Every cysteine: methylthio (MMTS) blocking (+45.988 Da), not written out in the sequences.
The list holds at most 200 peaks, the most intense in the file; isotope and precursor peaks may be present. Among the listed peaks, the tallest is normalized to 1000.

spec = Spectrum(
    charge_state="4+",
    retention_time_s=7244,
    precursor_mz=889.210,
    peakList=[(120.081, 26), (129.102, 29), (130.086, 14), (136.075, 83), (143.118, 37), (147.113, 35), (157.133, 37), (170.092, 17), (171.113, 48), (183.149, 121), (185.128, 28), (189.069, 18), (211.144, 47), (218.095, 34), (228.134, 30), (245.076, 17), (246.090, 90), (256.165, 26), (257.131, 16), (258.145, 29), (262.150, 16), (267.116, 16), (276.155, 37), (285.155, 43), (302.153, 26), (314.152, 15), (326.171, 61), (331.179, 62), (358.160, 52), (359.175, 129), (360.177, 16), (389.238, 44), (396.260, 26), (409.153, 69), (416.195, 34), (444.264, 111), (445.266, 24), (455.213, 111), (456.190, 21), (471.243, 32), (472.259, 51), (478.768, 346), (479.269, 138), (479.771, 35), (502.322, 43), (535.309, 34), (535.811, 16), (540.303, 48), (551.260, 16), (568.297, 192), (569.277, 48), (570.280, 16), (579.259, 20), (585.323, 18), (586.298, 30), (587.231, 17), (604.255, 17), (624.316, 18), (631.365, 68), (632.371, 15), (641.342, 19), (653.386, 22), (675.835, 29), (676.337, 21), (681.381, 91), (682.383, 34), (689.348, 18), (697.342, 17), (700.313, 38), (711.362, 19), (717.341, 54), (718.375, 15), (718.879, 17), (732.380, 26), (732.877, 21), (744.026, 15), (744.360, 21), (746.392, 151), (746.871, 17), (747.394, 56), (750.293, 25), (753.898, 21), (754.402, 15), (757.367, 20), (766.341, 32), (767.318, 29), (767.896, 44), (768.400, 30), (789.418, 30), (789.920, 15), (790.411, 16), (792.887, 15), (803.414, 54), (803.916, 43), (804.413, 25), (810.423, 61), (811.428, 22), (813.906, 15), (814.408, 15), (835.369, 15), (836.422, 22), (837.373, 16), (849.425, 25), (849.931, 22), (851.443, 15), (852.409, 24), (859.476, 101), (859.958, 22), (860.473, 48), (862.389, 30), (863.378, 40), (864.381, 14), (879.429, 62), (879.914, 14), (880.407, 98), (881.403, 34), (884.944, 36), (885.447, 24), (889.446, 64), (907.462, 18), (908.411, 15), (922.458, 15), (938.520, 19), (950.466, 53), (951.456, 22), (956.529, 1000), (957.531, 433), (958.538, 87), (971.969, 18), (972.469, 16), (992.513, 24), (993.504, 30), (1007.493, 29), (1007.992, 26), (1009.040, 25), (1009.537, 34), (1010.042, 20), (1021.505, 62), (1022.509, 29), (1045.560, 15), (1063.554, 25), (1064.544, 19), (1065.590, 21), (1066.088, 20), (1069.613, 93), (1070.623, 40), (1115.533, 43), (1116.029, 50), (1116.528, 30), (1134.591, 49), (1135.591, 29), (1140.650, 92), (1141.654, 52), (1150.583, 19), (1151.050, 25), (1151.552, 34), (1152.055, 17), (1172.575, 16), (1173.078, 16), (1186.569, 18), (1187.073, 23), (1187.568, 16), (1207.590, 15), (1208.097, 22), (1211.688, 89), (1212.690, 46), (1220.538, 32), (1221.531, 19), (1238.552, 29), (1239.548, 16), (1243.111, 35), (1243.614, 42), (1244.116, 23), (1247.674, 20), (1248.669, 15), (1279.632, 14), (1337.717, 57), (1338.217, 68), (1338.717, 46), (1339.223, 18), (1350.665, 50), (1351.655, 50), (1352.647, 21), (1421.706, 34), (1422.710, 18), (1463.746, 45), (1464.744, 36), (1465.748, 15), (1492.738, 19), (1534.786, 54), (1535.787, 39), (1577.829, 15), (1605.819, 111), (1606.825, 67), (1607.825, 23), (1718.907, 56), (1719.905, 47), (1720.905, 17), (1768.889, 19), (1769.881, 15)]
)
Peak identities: 147.11 (y1), 276.16 (y2), 389.24 (y3), 502.32 (y4), 631.37 (y5), 746.39 (y6), 859.48 (y7), 956.53 (y8), 478.77 (y8^2+), 1069.61 (y9), 535.31 (y9^2+), 1140.65 (y10), 1211.69 (y11), 1045.56 (y19^2+), 1337.72 (y25^2+), 171.11 (b2), 302.15 (b3), 359.18 (b4), 472.26 (b5), 586.30 (b6), 717.34 (b7), 880.41 (b8), 1238.55 (b12), 1115.53 (b21^2+), 744.03 (b21^3+), 1207.59 (b23^2+), 1243.11 (b24^2+), 129.10 (y1-18), 130.09 (y1-17), 258.15 (y2-18), 938.52 (y8-18), 569.28 (b6-17), 700.31 (b7-17), 862.39 (b8-18), 863.38 (b8-17), 1220.54 (b12-18), 143.12 (a2), 331.18 (a4), 444.26 (a5), 689.35 (a7), 852.41 (a8), 157.13 (internal AI-28), 183.15 (internal LP-28), 185.13 (internal AI), 189.07 (internal GM), 211.14 (internal LP), 218.10 (internal NM-28), 228.13 (internal IN), 245.08 (internal DE), 246.09 (internal NM), 256.17 (internal AIA), 285.16 (internal GIN), 326.17 (internal PID), 358.16 (internal IDE), 409.15 (internal NMY), 416.20 (internal MGIN), 455.21 (internal PIDE), 471.24 (internal IDEL), 568.30 (internal PIDEL), 585.32 (internal PSSSLL), 681.38 (internal PIDELI), 136.08 (imm. Y), 360.18 (b4 isotope), 445.27 (a5 isotope), 479.27 (y8^2+ isotope), 479.77 (y8^2+ 2nd isotope), 535.81 (y9^2+ isotope), 570.28 (b6-17 isotope), 632.37 (y5 isotope), 682.38 (internal PIDELI isotope), 744.36 (b21^3+ isotope), 747.39 (y6 isotope), 860.47 (y7 isotope), 864.38 (b8-17 isotope), 881.40 (b8 isotope), 957.53 (y8 isotope), 958.54 (y8 2nd isotope), 1070.62 (y9 isotope), 1116.03 (b21^2+ isotope), 1116.53 (b21^2+ 2nd isotope), 1141.65 (y10 isotope), 1208.10 (b23^2+ isotope), 1212.69 (y11 isotope), 1221.53 (b12-18 isotope), 1239.55 (b12 isotope), 1243.61 (b24^2+ isotope), 1244.12 (b24^2+ 2nd isotope), 1338.22 (y25^2+ isotope), 1338.72 (y25^2+ 2nd isotope), 1339.22 (y25^2+ 3rd isotope)
Suggested sequence: LGMGINMYPSSSLLGQHKDEAIAALPIDELIEK, very high
Modifications: none
Molecular formula: C157H257N39O50S2
Monoisotopic mass: 3552.8208 Da
Share of listed intensity explained: 67%
Bonds covered: 21 of 32
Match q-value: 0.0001

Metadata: The sample is from Marchantia polymorpha. For digestion, trypsin was used. The instrument was Orbitrap Exploris 480, and the fragmentation method was HCD.